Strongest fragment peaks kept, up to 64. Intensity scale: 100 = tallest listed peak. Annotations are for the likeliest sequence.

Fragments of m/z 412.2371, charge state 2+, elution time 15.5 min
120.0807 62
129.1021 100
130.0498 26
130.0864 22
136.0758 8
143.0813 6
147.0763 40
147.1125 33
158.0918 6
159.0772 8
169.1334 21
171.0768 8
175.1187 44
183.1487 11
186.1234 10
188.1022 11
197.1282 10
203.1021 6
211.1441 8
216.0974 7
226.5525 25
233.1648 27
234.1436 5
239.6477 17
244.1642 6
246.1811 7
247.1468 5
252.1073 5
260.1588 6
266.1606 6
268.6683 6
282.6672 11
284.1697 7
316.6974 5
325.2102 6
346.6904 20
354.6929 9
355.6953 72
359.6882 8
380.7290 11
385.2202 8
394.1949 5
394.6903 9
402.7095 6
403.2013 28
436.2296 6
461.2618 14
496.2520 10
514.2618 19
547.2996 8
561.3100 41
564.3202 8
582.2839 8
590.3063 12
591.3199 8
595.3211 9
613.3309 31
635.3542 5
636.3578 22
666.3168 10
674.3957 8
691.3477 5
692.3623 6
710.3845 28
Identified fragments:
147.1125: y1
284.1697: y2
385.2202: y3
514.2618: y4
613.3309: y5
710.3845: y6
355.6953: y6^2+
211.1441: b2
129.1021: y1-18
130.0864: y1-17
266.1606: y2-18
496.2520: y4-18
595.3211: y5-18
346.6904: y6-18^2+
183.1487: a2
Possible identities:
* LPVETHK | high
Molecular formula: C37H62N10O11 | Theoretical neutral mass: 822.4600 Da | Precursor mass error: -0.4 ppm | Explained intensity: 37%

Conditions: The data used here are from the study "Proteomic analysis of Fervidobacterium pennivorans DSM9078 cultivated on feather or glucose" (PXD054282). The origin of the sample is Fervidobacterium pennivorans DSM 9078. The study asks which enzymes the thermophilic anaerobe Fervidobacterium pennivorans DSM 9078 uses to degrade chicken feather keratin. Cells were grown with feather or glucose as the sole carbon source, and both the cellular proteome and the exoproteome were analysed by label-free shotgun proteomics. Sample details: strain: DSM 9078; genome: CP003260. Proteolysis: trypsin. The instrument in this experiment was Orbitrap Exploris 480.